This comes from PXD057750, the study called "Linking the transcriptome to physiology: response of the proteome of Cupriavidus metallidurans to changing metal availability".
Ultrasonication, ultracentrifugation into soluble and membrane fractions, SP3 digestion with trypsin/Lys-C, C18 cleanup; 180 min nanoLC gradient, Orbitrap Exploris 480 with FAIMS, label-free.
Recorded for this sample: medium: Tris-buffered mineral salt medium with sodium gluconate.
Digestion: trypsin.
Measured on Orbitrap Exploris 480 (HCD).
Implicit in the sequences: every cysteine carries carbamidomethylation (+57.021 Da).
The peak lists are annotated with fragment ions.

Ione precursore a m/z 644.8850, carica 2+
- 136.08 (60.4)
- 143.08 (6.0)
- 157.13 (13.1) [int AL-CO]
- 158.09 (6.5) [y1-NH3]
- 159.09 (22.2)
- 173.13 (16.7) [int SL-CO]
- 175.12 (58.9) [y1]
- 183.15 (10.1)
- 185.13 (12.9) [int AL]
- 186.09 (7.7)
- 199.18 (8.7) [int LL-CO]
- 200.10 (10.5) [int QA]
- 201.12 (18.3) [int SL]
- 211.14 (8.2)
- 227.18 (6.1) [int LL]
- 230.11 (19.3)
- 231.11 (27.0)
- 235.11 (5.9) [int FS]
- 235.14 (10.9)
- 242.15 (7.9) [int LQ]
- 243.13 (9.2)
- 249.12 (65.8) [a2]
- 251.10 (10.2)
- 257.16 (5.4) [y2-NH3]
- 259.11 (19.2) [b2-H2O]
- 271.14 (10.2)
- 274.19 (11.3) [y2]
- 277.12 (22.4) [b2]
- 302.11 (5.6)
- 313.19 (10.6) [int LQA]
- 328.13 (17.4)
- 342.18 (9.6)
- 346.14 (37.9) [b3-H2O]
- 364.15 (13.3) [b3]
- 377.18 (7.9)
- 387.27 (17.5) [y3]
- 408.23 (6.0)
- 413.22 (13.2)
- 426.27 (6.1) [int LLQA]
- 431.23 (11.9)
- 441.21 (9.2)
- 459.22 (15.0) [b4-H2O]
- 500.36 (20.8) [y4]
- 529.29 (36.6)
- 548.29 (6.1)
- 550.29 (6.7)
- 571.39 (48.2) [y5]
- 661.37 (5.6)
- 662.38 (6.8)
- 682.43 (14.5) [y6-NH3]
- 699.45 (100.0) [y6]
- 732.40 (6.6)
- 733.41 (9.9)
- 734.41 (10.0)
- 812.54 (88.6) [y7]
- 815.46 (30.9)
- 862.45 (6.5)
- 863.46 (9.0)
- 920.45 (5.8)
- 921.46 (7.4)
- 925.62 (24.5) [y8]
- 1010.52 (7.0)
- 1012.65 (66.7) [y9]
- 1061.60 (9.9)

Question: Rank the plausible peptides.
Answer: EFSLLQALLVR
Posterior probability: 99%
Other possibilities: none found

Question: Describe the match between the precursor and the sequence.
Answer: Expected m/z 644.8848; deviation +0.3 ppm.